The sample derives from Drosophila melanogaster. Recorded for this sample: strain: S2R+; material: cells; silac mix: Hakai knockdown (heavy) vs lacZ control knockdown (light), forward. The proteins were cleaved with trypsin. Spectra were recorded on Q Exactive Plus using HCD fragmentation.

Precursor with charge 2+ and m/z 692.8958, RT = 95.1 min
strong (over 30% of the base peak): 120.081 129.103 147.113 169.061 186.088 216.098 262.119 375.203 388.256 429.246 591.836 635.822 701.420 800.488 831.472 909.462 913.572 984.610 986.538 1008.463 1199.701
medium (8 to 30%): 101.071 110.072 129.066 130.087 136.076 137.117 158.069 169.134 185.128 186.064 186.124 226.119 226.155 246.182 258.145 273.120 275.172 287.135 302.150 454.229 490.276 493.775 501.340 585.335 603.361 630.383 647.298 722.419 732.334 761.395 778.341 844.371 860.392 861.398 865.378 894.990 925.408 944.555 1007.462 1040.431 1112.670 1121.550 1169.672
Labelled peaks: {"y(7)": 800.488, "y(6)": 701.420, "b(2)": 186.088, "y(9)": 984.610, "y(8)": 913.572, "y(1)": 147.113, "y(11)": 1199.701, "b(2)-NH3": 169.061, "y(1)-H2O": 129.103, "y(3)": 388.256, "y(11)-NH3²⁺": 591.836, "internal SQA": 287.135, "y(2)": 275.172, "imm(Q)": 101.071, "b(3)": 273.120, "y(4)": 501.340, "y(1)-NH3": 130.087, "y(5)": 630.383, "y(2)-NH3": 258.145, "y(10)": 1112.670}
Top hit: GQSQALVAEIIQK
Match probability: 0.99
Molecular formula: C60H105N17O20; Mass error: +3.5 ppm; Backbone bonds with an ion: 11 of 12; Protein match: Prolyl 3-hydroxylase sudestada1 (sud1, Q9I7H9); Taxon: Drosophila melanogaster; Observed mass: 1383.777 Da; Order not fixed by the main ion series: G1-Q2